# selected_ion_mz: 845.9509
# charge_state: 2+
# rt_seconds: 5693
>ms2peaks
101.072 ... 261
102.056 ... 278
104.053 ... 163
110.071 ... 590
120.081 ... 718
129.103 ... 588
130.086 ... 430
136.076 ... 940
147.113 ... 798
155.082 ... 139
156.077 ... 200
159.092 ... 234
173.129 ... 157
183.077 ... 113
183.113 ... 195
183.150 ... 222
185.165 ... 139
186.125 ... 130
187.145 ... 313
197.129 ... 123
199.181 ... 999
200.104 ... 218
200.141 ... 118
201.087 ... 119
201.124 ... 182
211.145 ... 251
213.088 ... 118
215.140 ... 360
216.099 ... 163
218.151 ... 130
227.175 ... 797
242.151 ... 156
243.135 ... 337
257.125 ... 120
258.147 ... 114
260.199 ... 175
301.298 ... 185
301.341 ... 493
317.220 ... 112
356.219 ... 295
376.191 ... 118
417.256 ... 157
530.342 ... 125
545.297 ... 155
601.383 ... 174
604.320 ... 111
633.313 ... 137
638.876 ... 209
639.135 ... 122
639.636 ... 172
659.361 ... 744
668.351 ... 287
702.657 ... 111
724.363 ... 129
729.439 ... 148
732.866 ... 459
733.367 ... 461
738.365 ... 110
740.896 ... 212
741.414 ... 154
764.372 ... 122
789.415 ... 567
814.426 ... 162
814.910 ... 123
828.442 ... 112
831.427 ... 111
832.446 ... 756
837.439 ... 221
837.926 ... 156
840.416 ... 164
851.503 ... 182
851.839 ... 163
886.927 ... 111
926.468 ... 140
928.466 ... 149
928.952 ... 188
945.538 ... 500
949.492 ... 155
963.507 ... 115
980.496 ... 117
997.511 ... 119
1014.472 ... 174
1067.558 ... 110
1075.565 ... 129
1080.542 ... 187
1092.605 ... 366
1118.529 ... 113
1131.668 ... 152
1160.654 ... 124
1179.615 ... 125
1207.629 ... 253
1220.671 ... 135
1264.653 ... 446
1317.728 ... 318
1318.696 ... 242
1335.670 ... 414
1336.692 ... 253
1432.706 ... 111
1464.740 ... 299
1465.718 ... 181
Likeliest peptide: LLEAGDFICQALNRK (confidence 0.99)
PTMs: none
Monoisotopic mass: 1689.8872 Da
Error: +0.0 ppm
Matched intensity: 45%
Cleavages seen: 13 of 14
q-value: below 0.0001
Protein: Hydroxymethylglutaryl-CoA lyase, mitochondrial (Hmgcl, P38060)
Annotation: 101.072 imm Q, 102.056 imm E, 120.081 imm F, 129.103 y1-18, 130.086 y1-17, 147.113 y1, 199.181 a2, 227.175 b2, 356.219 b3, 417.256 y3, 530.342 y4, 601.383 y5, 604.320 y10^2, 668.351 y12^2, 724.363 y13-17^2, 729.439 y6, 732.866 y13^2, 733.367 y13^2 13C, 764.372 b14-17^2, 789.415 y14^2, 832.446 y7, 837.439 precursor-17^2, 945.538 y8, 1075.565 y9-17, 1092.605 y9, 1207.629 y10, 1264.653 y11, 1335.670 y12, 1464.740 y13

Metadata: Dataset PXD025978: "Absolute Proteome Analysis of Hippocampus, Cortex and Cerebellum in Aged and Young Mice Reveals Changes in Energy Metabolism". The sample material stems from Mus musculus. Sample conditions: strain: C57BL/10J; extract: SDS lysate, MED FASP LysC and trypsin digest. Proteins were digested with trypsin. The instrument was Q Exactive HF, and the fragmentation method was HCD.